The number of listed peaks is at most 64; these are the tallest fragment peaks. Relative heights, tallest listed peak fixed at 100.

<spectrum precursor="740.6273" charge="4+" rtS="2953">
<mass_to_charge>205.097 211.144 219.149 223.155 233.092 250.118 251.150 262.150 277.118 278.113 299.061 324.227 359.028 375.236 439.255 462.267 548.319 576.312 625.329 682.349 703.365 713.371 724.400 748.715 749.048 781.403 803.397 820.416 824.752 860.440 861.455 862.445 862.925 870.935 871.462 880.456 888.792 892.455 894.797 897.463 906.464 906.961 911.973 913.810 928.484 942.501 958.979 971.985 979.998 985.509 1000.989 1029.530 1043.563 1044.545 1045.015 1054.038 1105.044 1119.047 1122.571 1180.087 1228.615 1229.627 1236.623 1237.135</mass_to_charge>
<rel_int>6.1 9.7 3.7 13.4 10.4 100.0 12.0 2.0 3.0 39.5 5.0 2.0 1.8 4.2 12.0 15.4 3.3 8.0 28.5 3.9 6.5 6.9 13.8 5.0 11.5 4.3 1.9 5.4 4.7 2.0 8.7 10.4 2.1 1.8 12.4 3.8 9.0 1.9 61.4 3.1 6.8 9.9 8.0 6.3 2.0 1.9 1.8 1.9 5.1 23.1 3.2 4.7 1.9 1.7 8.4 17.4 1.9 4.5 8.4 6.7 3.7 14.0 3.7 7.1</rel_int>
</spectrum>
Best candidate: [Carbamidomethyl]-GYPLLDHHFTPRPGAAETAFVYSISR (55%)
Fragment matches: 211.144 internal PL | 250.118 a2 | 262.150 y2 | 278.113 b2 | 324.227 internal PLL | 375.236 y3 | 439.255 internal PLLD | 462.267 y4 | 576.312 internal PLLDH | 625.329 y5 | 713.371 internal PLLDHH | 724.400 y6 | 748.715 y20(3+) | 749.048 y20(3+) M+1 | 824.752 y22(3+) | 861.455 y16(2+) | 862.445 y23(3+) | 871.462 y7 | 894.797 y24(3+) | 911.973 y17(2+) | 942.501 y8 | 958.979 b17(2+) | 985.509 y18(2+) | 1000.989 b18-17(2+) | 1045.015 b19(2+) | 1054.038 y19(2+) | 1122.571 y20(2+) | 1180.087 y21(2+) | 1236.623 y22(2+) | 1237.135 y22(2+) M+1

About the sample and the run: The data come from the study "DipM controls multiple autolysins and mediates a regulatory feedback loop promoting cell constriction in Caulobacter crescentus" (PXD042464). Sample source (organism): Caulobacter vibrioides. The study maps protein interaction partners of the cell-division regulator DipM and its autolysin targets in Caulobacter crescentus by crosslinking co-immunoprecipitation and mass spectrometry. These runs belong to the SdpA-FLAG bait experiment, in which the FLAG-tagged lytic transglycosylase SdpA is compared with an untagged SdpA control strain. Enzymatic digestion was performed using trypsin. MS2 spectra: HCD, acquired on Q Exactive Plus.